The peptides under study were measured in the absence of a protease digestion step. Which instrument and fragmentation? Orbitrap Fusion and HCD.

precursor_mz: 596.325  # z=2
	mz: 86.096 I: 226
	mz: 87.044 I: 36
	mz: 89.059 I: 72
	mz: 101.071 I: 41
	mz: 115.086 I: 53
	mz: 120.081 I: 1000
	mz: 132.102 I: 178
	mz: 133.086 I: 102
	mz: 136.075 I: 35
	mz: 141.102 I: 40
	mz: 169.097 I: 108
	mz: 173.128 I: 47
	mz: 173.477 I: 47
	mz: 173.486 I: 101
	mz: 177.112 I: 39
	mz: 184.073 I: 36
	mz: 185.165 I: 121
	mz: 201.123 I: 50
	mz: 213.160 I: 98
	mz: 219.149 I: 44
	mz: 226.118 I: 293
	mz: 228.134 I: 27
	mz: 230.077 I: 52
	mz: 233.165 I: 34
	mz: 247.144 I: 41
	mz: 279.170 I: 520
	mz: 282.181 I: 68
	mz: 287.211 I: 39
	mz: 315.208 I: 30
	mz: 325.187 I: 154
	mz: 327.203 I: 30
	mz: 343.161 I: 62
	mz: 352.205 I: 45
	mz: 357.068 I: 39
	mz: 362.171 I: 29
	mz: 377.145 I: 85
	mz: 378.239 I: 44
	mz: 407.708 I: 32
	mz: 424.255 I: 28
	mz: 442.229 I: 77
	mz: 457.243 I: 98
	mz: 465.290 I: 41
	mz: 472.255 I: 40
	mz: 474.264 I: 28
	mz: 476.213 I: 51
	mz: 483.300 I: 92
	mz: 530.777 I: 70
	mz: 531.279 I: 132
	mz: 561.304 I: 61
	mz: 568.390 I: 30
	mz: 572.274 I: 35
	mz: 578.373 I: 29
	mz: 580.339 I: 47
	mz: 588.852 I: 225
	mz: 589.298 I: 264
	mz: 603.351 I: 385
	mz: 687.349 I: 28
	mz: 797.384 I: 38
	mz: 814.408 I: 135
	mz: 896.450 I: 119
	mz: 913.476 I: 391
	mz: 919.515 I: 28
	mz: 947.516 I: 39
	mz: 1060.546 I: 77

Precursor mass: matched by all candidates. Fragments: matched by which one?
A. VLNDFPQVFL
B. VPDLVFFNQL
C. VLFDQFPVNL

A, i.e. VLNDFPQVFL. Looking at matched b and y ions, we get 11 for A, 2 for B and 3 for C.

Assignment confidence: almost certain, 99%
Interpreted peaks: 86.096 [immonium L/I] | 101.071 [immonium Q] | 120.081 [immonium F] | 132.102 [y1] | 185.165 [a2] | 213.160 [b2] | 219.149 [internal-VF-CO] | 226.118 [internal-PQ] | 228.134 [internal-LN] | 230.077 [internal-ND] | 247.144 [internal-VF] | 279.170 [y2] | 325.187 [internal-PQV] | 327.203 [b3] | 343.161 [internal-LND] | 377.145 [internal-NDF] | 378.239 [y3] | 442.229 [b4] | 472.255 [internal-FPQV] | 561.304 [a5] | 572.274 [b5-NH3] | 589.298 [b5] | 603.351 [y5] | 797.384 [b7-NH3] | 814.408 [b7] | 896.450 [b8-NH3] | 913.476 [b8] | 1060.546 [b9]